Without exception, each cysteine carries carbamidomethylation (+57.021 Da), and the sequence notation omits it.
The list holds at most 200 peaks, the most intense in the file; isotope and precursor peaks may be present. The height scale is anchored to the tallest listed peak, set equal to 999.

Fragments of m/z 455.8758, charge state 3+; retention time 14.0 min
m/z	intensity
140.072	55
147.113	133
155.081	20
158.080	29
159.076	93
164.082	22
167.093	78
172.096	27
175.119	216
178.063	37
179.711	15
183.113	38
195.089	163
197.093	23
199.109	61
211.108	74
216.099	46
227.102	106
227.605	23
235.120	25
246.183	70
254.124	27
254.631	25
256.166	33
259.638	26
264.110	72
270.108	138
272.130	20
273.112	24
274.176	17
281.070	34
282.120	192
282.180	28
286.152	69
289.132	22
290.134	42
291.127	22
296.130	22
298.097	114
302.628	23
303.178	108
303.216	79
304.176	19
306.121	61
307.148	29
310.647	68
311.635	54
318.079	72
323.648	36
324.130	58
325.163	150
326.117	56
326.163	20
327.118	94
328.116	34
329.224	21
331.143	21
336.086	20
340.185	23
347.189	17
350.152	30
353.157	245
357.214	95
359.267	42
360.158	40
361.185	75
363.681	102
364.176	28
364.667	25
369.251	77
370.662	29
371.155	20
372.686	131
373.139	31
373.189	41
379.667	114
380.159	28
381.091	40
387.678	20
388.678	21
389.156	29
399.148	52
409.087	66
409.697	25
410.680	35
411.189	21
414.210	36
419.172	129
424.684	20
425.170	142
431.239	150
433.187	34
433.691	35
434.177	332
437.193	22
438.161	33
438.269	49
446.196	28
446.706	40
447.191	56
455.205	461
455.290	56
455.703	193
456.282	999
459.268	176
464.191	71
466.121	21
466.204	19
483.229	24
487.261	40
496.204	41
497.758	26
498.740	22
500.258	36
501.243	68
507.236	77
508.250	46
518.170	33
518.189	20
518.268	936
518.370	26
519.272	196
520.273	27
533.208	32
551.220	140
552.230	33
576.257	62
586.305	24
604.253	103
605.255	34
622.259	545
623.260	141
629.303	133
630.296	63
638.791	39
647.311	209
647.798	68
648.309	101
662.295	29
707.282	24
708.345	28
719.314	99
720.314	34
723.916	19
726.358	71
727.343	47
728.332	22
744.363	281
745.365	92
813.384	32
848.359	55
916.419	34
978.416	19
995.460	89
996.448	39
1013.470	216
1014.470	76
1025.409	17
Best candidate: ASGHPGDPESQQR
Reliability: 0.99
PTMs: none; Formula: C54H84N20O22; Intensity explained: 51%; Backbone bonds with an ion: 12 of 12; Species: Mus musculus; Observed mass: 1364.606 Da; Order taken from the database: none
Explained peaks:
175.12 → y1
303.18 → y2
431.24 → y3
518.27 → y4
259.64 → y4^2+
647.31 → y5
744.36 → y6
372.69 → y6^2+
916.42 → y8
1013.47 → y9
647.80 → y12^2+
159.08 → b2
216.10 → b3
353.16 → b4
507.24 → b6
254.12 → b6^2+
622.26 → b7
311.64 → b7^2+
719.31 → b8
360.16 → b8^2+
848.36 → b9
424.68 → b9^2+
286.15 → y2-NH3
414.21 → y3-NH3
500.26 → y4-H2O
501.24 → y4-NH3
629.30 → y5-H2O
630.30 → y5-NH3
726.36 → y6-H2O
727.34 → y6-NH3
363.68 → y6-H2O^2+
364.18 → y6-NH3^2+
995.46 → y9-H2O
996.45 → y9-NH3
638.79 → y12-H2O^2+
604.25 → b7-H2O
302.63 → b7-H2O^2+
325.16 → a4
155.08 → int(PG)
167.09 → int(GH-CO)
195.09 → int(GH)
199.11 → int(PE-CO)
227.10 → int(PE)
235.12 → int(HP)
264.11 → int(SGH-H2O)
270.11 → int(PGD)
282.12 → int(SGH)
496.20 → int(PGDPE)
326.16 → a4 13C
373.19 → y6^2+ 13C
519.27 → y4 13C
520.27 → y4 13C2
605.26 → b7-H2O 13C
623.26 → b7 13C
648.31 → y5 13C
720.31 → b8 13C
745.37 → y6 13C
1014.47 → y9 13C

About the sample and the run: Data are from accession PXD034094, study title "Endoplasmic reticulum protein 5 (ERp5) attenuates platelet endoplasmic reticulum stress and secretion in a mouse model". The sample was obtained from Mus musculus. Proteins were digested with trypsin. Fragmentation by HCD; spectra measured on Q Exactive HF.